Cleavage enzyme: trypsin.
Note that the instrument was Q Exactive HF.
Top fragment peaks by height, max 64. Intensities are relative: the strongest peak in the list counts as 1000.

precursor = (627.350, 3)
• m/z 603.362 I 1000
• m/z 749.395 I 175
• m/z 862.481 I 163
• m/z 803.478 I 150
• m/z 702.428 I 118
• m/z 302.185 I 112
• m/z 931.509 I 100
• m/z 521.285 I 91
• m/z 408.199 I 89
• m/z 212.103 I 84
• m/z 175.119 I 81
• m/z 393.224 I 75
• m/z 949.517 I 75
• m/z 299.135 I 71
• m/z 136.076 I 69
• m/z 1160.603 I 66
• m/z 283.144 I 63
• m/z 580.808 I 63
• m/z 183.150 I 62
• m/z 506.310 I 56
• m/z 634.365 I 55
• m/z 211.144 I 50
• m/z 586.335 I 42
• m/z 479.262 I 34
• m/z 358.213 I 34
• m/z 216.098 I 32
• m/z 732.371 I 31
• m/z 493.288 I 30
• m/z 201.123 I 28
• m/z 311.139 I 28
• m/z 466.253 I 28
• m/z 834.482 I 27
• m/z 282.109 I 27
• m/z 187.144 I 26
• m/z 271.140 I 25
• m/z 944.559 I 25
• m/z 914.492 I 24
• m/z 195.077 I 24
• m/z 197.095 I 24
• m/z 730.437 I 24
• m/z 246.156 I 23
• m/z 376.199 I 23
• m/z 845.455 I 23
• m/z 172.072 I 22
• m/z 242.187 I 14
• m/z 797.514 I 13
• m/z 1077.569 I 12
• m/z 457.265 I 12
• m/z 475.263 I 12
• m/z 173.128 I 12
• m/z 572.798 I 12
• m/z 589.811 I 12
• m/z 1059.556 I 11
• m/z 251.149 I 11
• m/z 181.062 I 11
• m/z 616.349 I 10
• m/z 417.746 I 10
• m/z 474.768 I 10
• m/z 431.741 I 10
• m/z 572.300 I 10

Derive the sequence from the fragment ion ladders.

The neutral mass calculated from the precursor m/z 627.350 and charge 3+ is 1879.028 Da.

Reading the y ions from the C-terminus, with water plus a proton (19.018) as the start:
y1 175.119: +156.101 = R
y2 246.156: +71.037 = A
y3 393.224: +147.068 = F
y4 506.310: +113.086 = L/I
y5 603.362: +97.052 = P
y6 702.428: +99.066 = V
y7 803.478: +101.050 = T
Delta (MH+ - last y): 1076.56 = unidentified residues

The b series is read from the N-terminus and starts from a proton (1.007):
b2 172.072: +171.065 = a gap (could be G + N, in either order)
b3 271.140: +99.068 = V
b4 408.199: +137.059 = H
b5 521.285: +113.086 = L/I
b6 634.365: +113.080 = L/I
b7 749.395: +115.030 = D
b8 862.481: +113.086 = L/I
b9 949.517: +87.036 = S
b10 1077.569: +128.052 = Q

These singly charged ions give only part of the sequence: {171.065}VHLLDLSQTVPLFAR. L is written for L/I.

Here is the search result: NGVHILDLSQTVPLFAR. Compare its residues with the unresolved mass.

171.065 Da is NG, whose residues add up to 171.064.
Peptide mass: 1879.032 Da (calculated).

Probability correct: 0.99
Ions assigned: b2 (172.072), int. LS-CO (173.128), y1 (175.119), int. PL-CO (183.150), int. LS (201.123), int. PL (211.144), int. SQ (216.098), y2 (246.156), int. HI (251.149), b3 (271.140), y5^2+ (302.185), int. PLF (358.213), y3-NH3 (376.199), y3 (393.224), b4 (408.199), b8^2+ (431.741), y8-H2O^2+ (457.265), b9-H2O^2+ (466.253), b9^2+ (475.263), int. HILD (479.262), a5 (493.288), y4 (506.310), b5 (521.285), b11-H2O^2+ (580.808), y5-NH3 (586.335), b11^2+ (589.811), y5 (603.362), b6 (634.365), y6 (702.428), b7-NH3 (732.371), b7 (749.395), y7 (803.478), a8 (834.482), b8-NH3 (845.455), b8 (862.481), b9-H2O (931.509), b9 (949.517), b10-H2O (1059.556), b10 (1077.569), b11-H2O (1160.603)